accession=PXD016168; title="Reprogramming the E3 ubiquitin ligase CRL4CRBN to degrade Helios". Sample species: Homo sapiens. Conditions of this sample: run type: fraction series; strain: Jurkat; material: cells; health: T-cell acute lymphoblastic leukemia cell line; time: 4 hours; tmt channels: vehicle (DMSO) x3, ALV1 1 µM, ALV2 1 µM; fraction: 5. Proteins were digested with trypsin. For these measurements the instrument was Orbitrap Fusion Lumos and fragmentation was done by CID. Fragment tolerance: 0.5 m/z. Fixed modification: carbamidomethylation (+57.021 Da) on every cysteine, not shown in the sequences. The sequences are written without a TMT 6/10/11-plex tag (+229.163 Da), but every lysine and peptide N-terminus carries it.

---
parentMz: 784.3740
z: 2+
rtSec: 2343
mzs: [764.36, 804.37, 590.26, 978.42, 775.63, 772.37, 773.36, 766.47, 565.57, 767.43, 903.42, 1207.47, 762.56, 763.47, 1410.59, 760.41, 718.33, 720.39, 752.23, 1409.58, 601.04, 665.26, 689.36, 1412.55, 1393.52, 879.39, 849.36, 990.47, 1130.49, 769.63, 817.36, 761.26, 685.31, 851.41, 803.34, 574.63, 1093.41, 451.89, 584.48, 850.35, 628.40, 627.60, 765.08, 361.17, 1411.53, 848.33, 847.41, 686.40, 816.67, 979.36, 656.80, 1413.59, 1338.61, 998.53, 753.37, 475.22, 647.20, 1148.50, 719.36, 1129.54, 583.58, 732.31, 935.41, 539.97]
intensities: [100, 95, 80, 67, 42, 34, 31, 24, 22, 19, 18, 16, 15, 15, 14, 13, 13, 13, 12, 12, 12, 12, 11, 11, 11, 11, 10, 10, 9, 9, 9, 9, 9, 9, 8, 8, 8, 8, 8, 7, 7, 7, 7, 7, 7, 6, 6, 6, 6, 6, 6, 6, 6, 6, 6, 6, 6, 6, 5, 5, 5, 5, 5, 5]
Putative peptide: MNDVDVSGTMNR
Match confidence: confident
PTMs: only the fixed ones
Elemental formula: C59[13C]4H107N18[15N]O23S2
Calculated monoisotopic mass: 1566.7333 Da
Matched intensity: 53%
From protein: Heat shock 70 kDa protein 4 (HSPA4, P34932)
Peptide ends: one end was not made by the enzyme
Order not shown by the fragments: G8-T9, M10-N11
Marked peaks: y7 (764.36) | b5 (804.37) | b3 (590.26) | y9 (978.42) | prec-H2O^2 (775.63) | b6 (903.42) | y11 (1207.47) | y6 (665.26) | b4 (689.36) | b11 (1393.52) | y8 (879.39) | b7 (990.47) | b9-H2O (1130.49) | y10 (1093.41) | b1 (361.17) | y9 M+1 (979.36) | b2 (475.22) | y6-H2O (647.20) | b9 (1148.50)